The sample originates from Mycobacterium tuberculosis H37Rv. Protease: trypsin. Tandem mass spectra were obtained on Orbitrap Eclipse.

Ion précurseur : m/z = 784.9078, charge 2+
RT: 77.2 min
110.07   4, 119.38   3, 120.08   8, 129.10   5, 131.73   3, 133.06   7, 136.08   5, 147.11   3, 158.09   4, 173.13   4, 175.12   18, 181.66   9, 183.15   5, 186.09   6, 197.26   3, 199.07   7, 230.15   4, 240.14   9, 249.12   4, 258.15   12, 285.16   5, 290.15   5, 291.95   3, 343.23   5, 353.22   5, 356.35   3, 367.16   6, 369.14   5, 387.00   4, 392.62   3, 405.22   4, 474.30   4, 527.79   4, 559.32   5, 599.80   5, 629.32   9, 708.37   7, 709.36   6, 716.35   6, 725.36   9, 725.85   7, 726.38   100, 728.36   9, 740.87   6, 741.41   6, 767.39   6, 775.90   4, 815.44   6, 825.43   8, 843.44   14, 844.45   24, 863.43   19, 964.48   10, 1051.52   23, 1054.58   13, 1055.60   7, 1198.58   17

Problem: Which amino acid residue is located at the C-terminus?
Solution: The residue is arginine (R).

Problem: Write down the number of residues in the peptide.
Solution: 14 residues.

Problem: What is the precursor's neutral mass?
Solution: The m/z less the proton mass (1.00728), all multiplied by 2, is 1567.801 Da.

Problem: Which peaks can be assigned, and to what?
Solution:
ion	m/z
immonium H	110.07
immonium F	120.08
y1-NH3	158.09
y1	175.12
a3	230.15
b3-H2O	240.14
b3	258.15
y2	290.15
b4-H2O	353.22
y10^2+	599.80
y5	629.32
y6-H2O	708.37
y6-NH3	709.36
y6	726.38
y13^2+	728.36
precursor-H2O^2+	775.90
a8	815.44
b8-H2O	825.43
b8	843.44
y7	863.43
y8	964.48
y9	1051.52
y10	1198.58

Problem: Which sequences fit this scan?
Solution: IGSLFSTHPPIEDR
Assignment confidence: secure, 99%

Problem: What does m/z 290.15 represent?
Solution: The peak at m/z 290.15 is the ion y2, which here means the last 2 residues (DR), charge 1+.